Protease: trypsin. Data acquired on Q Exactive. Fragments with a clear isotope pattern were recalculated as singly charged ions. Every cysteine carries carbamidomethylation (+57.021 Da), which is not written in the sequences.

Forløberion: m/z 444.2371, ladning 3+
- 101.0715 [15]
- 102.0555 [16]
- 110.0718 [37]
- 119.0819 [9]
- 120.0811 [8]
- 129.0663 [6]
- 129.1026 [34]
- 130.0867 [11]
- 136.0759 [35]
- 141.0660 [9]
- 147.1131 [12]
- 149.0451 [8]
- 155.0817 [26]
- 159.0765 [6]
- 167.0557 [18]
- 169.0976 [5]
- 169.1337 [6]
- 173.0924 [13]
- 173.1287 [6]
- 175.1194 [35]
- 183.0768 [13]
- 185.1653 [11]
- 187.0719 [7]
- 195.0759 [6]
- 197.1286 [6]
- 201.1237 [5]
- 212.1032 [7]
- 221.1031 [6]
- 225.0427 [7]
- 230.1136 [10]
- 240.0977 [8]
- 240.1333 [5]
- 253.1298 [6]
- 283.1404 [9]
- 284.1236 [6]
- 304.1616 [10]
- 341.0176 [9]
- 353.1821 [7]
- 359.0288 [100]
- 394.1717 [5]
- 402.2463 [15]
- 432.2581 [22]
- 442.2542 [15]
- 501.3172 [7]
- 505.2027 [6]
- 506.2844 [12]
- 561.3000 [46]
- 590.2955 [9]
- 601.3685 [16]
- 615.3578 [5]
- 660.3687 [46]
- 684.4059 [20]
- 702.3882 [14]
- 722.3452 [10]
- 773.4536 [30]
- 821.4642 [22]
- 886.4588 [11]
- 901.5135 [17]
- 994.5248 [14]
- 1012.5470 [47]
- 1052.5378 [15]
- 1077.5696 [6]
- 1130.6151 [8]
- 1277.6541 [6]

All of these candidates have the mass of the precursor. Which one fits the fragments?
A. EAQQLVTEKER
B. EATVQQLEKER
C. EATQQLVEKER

Option: C; peptide: EATQQLVEKER.

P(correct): 99%
Peak assignments: 175.1194 = y1+; 304.1616 = y2+; 432.2581 = y3+; 561.3000 = y4+; 660.3687 = y5+; 773.4536 = y6+; 901.5135 = y7+; 1130.6151 = y9+; 442.2542 = y7-H2O++; 1012.5470 = y8-NH3+; 506.2844 = y8-H2O++; 183.0768 = b2-H2O+; 284.1236 = b3-H2O+; 102.0555 = a1+; 173.0924 = a2+; 101.0715 = immonium Q